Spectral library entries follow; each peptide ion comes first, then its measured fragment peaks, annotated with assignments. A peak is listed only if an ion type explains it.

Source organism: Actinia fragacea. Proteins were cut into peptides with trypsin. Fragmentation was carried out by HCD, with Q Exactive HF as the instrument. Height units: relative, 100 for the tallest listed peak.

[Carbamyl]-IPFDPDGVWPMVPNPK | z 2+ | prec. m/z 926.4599
```
(120.081 : 6) = Imm-F
(129.103 : 6) = a1
(147.113 : 3) = y1
(185.093 : 3) = internal DP-CO
(212.103 : 7) = internal PN
(213.088 : 4) = internal DP
(217.134 : 31) = internal PF-CO
(226.156 : 5) = a2
(244.166 : 35) = y2
(245.129 : 16) = internal PF
(254.150 : 4) = b2
(270.108 : 7) = internal PDG
(328.169 : 4) = internal PMV
(341.183 : 12) = y3-NH3
(358.210 : 4) = y3
(360.156 : 100) = internal PFD
(369.177 : 18) = internal PDGV
(385.136 : 4) = internal DPDG
(438.234 : 7) = y4-NH3
(455.262 : 80) = y4
(514.248 : 5) = internal VWPM
(539.266 : 4) = internal PMVPN
(554.329 : 9) = y5
(555.257 : 15) = internal PDGVW
(572.235 : 7) = internal PFDPD
(629.258 : 6) = internal PFDPDG
(668.837 : 6) = y12 2+
(669.341 : 6) = y12 2+ isotope
(685.371 : 3) = y6
(700.331 : 7) = a6
(726.350 : 3) = y13 2+
(728.324 : 23) = b6
(782.423 : 74) = y7
(848.415 : 13) = y15 2+
(968.501 : 55) = y8
(1067.573 : 6) = y9
(1124.592 : 16) = y10
(1239.616 : 6) = y11
(1336.672 : 56) = y12
(1451.701 : 12) = y13
(1452.698 : 12) = y13 isotope
(1598.762 : 4) = y14
```
Conf.: very likely, 85%

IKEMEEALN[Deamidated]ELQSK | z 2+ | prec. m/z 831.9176
```
(101.072 : 3) = Imm-Q
(129.103 : 100) = y1-H2O
(130.087 : 5) = y1-NH3
(147.113 : 8) = y1
(216.135 : 3) = y2-H2O
(234.145 : 18) = y2
(242.186 : 16) = b2
(344.193 : 5) = y3-H2O
(345.177 : 7) = y3-NH3
(353.219 : 5) = b3-H2O
(358.161 : 9) = internal LN[Deamidated]E
(362.203 : 12) = y3
(371.229 : 20) = b3
(390.135 : 4) = internal EME
(429.198 : 7) = internal EALN[Deamidated]
(475.288 : 15) = y4
(604.330 : 21) = y5
(719.357 : 32) = y6
(775.375 : 11) = y13 2+
(775.875 : 13) = y13 2+ isotope
(815.412 : 5) = y7-NH3
(903.477 : 15) = y8
(944.472 : 5) = b8
(1014.504 : 4) = y9-H2O
(1032.518 : 12) = y9
(1059.504 : 4) = b9
(1143.553 : 3) = y10-H2O
(1161.559 : 9) = y10
(1162.564 : 10) = y10 isotope
(1188.536 : 4) = b10
(1292.604 : 15) = y11
(1403.628 : 6) = y12-H2O
(1421.646 : 23) = y12
```
Conf.: near certain, 99%

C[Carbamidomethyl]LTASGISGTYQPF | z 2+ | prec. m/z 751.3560
```
(101.072 : 6) = Imm-Q
(120.081 : 8) = Imm-F
(133.043 : 5) = a1
(136.076 : 24) = Imm-Y
(166.086 : 6) = y1
(215.139 : 4) = internal LT
(216.098 : 9) = internal ASG
(237.124 : 14) = internal TY-CO
(246.127 : 9) = a2
(263.139 : 100) = y2
(265.118 : 5) = internal TY
(274.122 : 4) = b2
(292.129 : 6) = internal YQ
(357.159 : 3) = b3-H2O
(373.187 : 5) = y3-H2O
(374.171 : 2) = y3-NH3
(375.170 : 5) = b3
(428.197 : 4) = b4-H2O
(533.236 : 2) = b5
(537.232 : 3) = y4-NH3
(572.249 : 4) = b6-H2O
(590.258 : 4) = b6
(675.349 : 2) = a7
(685.334 : 4) = b7-H2O
(703.343 : 3) = b7
(930.434 : 5) = b10-H2O
```
Conf.: near certain, 99%

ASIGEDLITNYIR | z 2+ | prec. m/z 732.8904
```
(159.077 : 10) = b2
(175.119 : 21) = y1
(254.150 : 19) = b3-H2O
(302.100 : 8) = internal GED
(415.186 : 13) = internal IGED
(451.268 : 9) = y3
(565.309 : 9) = y4
(666.357 : 56) = y5
(779.442 : 51) = y6
(892.525 : 33) = y7
(1007.552 : 44) = y8
(1136.593 : 25) = y9
(1193.617 : 100) = y10
```
Conf.: near certain, 99%